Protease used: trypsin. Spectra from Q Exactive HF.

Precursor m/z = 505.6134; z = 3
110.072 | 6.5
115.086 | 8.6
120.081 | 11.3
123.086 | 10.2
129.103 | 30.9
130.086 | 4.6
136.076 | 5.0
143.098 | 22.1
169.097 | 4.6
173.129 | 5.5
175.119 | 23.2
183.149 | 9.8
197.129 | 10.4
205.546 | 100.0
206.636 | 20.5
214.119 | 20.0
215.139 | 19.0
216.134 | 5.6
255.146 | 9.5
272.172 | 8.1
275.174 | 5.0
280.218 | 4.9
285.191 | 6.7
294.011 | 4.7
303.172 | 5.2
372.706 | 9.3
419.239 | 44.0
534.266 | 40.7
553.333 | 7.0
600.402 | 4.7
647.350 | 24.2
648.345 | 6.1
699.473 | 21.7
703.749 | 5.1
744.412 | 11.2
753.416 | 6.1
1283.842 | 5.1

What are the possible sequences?
EISKIAEPLDFPR - very strong, 99%

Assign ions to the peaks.
F immonium at 120.081; y1 at 175.119; a2 at 215.139; y2-NH3 at 255.146; y2 at 272.172; y6^2 at 372.706; y3 at 419.239; y4 at 534.266; b5-H2O at 553.333; y5 at 647.350; y6 at 744.412; b7-H2O at 753.416

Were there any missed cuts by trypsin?
1 (after K4).